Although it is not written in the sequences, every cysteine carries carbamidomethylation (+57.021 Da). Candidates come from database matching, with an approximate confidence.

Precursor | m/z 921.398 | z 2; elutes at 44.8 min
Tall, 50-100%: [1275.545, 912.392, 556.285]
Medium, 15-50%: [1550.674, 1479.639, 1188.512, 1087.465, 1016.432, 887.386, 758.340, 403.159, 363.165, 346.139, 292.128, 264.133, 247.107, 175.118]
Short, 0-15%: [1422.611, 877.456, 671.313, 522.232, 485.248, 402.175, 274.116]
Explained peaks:
175.118,y1 +R
485.248,y3 +FY
556.285,y4 +A
671.313,y5 +N[Deamidated]
758.340,y6 +S
887.386,y7 +Q[Deamidated]
1016.432,y8 +E
1087.465,y9 +A
1188.512,y10 +T
1275.545,y11 +S
1422.611,y12 +F
1479.639,y13 +G
1550.674,y14 +A
292.128,b2 +QY
363.165,b3 +A
274.116,b2-H2O
346.139,b3-NH3
402.175,b4-H2O
403.159,b4-NH3
264.133,a2
912.392,p-H2O++
Possible sequences: {"QYAGFSTAEQ[Deamidated]SN[Deamidated]AFYR": "99%"}
Bond coverage: 13 of 15 | Precursor neutral mass: 1840.781 Da | Residues whose order the peaks leave open: Q1-Y2, F14-Y15

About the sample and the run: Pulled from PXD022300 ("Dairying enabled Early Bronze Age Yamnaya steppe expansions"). Experimental condition: organism: Homo sapiens; material: dental calculus (ancient). The proteins had been digested by trypsin. These spectra were measured on Q Exactive HF.